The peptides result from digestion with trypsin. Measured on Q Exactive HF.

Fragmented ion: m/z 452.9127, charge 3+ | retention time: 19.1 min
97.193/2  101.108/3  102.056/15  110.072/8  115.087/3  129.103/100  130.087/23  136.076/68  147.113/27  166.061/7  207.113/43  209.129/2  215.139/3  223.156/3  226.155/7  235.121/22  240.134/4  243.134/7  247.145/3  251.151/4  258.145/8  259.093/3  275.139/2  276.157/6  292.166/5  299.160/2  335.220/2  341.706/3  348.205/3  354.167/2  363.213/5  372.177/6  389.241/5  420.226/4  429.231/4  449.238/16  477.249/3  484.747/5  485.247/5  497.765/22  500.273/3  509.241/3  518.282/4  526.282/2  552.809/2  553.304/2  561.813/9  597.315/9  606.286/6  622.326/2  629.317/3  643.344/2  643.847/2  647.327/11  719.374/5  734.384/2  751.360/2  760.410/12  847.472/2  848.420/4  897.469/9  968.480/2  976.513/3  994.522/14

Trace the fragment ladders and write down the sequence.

The precursor sits at m/z 452.9127 with charge 3+, so the neutral mass is 1355.716 Da.

y series | from C-terminus | start H2O + H+ (19.018):
y1 147.113: +128.095 = K
y2 276.157: +129.044 = E
y3 389.241: +113.084 = L/I
y4 518.282: +129.041 = E
y5 647.327: +129.045 = E
y6 760.410: +113.083 = L/I
y7 897.469: +137.059 = H
y8 994.522: +97.053 = P
The gap from the last y ion to the whole peptide (MH+) is 362.20, which corresponds to an unresolved gap

Reading from the N-terminal end, the b series starts at a proton (1.007):
b 597.315: +596.308 = an unresolved gap
b 968.480: +371.165 = an unresolved gap
From the last b ion to the whole peptide (MH+, less water): 370.23 = an unresolved gap

Partial sequence: [362.20]PHLEELEK. L stands for leucine or isoleucine, which have the same mass.

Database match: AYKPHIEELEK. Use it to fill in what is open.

362.20 Da is AYK, whose residues add up to 362.195.
Calculated mass 1355.709 Da; observed 1355.716 Da.

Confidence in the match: near certain, 99%
Peak labels:
immonium K: 101.108
immonium E: 102.056
immonium H: 110.072
y1-H2O: 129.103
y1-NH3: 130.087
immonium Y: 136.076
y1: 147.113
a2: 207.113
int(IE-CO): 215.139
int(HI-CO): 223.156
int(KP): 226.155
int(PH): 235.121
int(IE): 243.134
int(HI): 251.151
y2-H2O: 258.145
int(EE): 259.093
y2: 276.157
int(YK): 292.166
b5^2+: 299.160
int(PHI): 348.205
int(IEE-H2O): 354.167
int(KPH): 363.213
int(IEE): 372.177
y3: 389.241
b7^2+: 420.226
y10^3+: 429.231
y7^2+: 449.238
int(PHIE): 477.249
b8^2+: 484.747
b8^2+ M+1: 485.247
y8^2+: 497.765
y4-H2O: 500.273
y4: 518.282
int(YKPH): 526.282
y9-H2O^2+: 552.809
y9-NH3^2+: 553.304
y9^2+: 561.813
b5: 597.315
int(PHIEE): 606.286
y5-H2O: 629.317
y10^2+: 643.344
y10^2+ M+1: 643.847
y5: 647.327
int(PHIEEL): 719.374
y6: 760.410
y7: 897.469
b8: 968.480
y8-H2O: 976.513
y8: 994.522